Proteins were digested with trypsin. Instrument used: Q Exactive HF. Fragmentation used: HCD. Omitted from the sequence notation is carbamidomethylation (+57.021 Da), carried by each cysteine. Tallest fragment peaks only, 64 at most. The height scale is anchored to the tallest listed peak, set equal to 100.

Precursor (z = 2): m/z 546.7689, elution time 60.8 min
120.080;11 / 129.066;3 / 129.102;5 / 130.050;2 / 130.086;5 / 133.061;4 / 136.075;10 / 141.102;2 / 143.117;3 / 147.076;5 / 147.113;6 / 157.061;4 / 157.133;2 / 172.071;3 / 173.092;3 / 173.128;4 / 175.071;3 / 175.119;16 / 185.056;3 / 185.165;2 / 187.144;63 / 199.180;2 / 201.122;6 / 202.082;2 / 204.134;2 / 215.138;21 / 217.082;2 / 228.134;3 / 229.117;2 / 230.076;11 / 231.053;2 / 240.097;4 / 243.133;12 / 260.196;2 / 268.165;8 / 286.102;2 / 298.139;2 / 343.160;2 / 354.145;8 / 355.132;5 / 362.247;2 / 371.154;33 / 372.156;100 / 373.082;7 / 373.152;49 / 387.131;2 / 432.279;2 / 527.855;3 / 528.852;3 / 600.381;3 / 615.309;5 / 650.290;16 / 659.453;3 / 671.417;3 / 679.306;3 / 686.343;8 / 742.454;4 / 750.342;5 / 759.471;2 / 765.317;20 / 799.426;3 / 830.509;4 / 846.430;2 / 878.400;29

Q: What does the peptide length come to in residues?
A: A total of 9 residues.

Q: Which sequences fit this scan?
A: TLLDSCLDR (98%)

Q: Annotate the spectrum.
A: 175.119 y1+, 650.290 y5+, 765.317 y6+, 878.400 y7+, 215.138 b2+, 187.144 a2+

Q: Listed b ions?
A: b2.

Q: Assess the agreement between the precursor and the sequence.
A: Calculation gives m/z 546.7713, hence an error of -4.4 ppm.